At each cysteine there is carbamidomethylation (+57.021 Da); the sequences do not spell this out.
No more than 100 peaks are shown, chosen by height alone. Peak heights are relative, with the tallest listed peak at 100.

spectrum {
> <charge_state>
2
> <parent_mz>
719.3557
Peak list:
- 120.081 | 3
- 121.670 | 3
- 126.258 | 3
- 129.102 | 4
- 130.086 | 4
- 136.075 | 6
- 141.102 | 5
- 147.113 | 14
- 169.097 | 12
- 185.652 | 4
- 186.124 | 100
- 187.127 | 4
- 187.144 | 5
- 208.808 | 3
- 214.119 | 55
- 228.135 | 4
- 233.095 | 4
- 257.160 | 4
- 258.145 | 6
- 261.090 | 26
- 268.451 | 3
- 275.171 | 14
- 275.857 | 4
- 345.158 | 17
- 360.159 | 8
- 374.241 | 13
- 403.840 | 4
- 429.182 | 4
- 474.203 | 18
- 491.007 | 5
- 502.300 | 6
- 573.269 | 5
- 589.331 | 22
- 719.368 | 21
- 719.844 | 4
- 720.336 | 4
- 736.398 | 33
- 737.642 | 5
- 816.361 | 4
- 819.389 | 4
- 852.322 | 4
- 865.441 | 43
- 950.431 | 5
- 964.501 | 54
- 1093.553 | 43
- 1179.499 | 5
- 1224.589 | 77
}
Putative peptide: NVMEVEFSQVQK (0.99)
Theoretical neutral mass: 1436.6970 Da | Precursor mass error: -0.1 ppm | Cleavages seen: 10 of 11 | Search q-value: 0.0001 | Protein match: Coiled-coil domain-containing protein 22 homolog (LOC113508314, A0A7E5X3R9) | Protein positions: 244-255 | Neutral mass: 1436.697 Da | Stretches of unproven order: N1-V2
What each peak is: 147.113 (y1); 275.171 (y2); 374.241 (y3); 502.300 (y4); 589.331 (y5); 736.398 (y6); 865.441 (y7); 964.501 (y8); 1093.553 (y9); 1224.589 (y10); 214.119 (b2); 345.158 (b3); 474.203 (b4); 573.269 (b5); 129.102 (y1-H2O); 130.086 (y1-NH3); 257.160 (y2-H2O); 258.145 (y2-NH3); 186.124 (a2); 228.135 (internal QV); 233.095 (internal ME-CO); 261.090 (internal ME); 360.159 (internal VME); 120.081 (immonium F); 187.127 (a2 isotope)

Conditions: Organisms in this study: Spodoptera frugiperda and Trichoplusia ni. Recorded for this sample: strain: High Five; material: cells; extract: tryptic peptides, high pH reversed-phase prefractionated; method: MaxQuant Andromeda peak list, HCD FTMS. Peptides were produced with trypsin as the protease. Fragments with a clear isotope pattern were recalculated as singly charged ions.